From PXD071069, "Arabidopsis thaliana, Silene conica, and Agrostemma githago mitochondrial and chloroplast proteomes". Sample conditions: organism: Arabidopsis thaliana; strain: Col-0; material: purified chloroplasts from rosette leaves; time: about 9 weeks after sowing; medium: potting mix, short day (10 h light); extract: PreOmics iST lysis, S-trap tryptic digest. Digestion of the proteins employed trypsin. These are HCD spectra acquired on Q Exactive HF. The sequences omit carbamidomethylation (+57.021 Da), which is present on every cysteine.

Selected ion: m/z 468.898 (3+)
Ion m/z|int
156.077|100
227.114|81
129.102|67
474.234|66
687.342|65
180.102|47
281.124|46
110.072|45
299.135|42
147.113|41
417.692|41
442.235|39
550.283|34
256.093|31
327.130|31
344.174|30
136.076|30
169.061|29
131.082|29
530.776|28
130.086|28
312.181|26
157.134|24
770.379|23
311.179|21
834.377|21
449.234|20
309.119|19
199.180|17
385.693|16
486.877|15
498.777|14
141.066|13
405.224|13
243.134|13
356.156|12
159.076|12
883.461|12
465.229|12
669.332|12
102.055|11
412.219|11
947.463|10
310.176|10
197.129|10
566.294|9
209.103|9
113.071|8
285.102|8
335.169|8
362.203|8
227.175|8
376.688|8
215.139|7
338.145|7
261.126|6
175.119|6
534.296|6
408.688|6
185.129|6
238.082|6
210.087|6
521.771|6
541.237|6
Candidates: {"EGSAILM[Oxidation]HTSSQK": "very strong"}
PTMs: oxidation on M7
Elemental formula: C57H97N17O22S
Theoretical neutral mass: 1403.6715 Da
Cleavages seen: 9 of 12
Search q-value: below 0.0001
Observed mass: 1403.672 Da
Identified fragments:
mz,ion
129.102,y1-H2O
474.234,y8²⁺
687.342,y6
110.072,immonium H
147.113,y1
417.692,y7²⁺
442.235,y8-CH4SO²⁺
550.283,y5
256.093,b3-H2O
327.130,b4-H2O
344.174,y6²⁺
169.061,b2-H2O
530.776,y9²⁺
130.086,y1-NH3
157.134,internal-AI-CO
770.379,y7-CH4SO
834.377,y7
449.234,y4
199.180,internal-IL-CO
385.693,y7-CH4SO²⁺
498.777,y9-CH4SO²⁺
159.076,a2
883.461,y8-CH4SO
465.229,y8-H2O²⁺
669.332,y6-H2O
102.055,a1
947.463,y8
566.294,y10²⁺
285.102,internal-M[Oxidation]H
335.169,y6-H2O²⁺
362.203,y3
227.175,internal-IL
261.126,internal-LM[Oxidation]
534.296,y10-CH4SO²⁺
408.688,y7-H2O²⁺
185.129,internal-AI
521.771,y9-H2O²⁺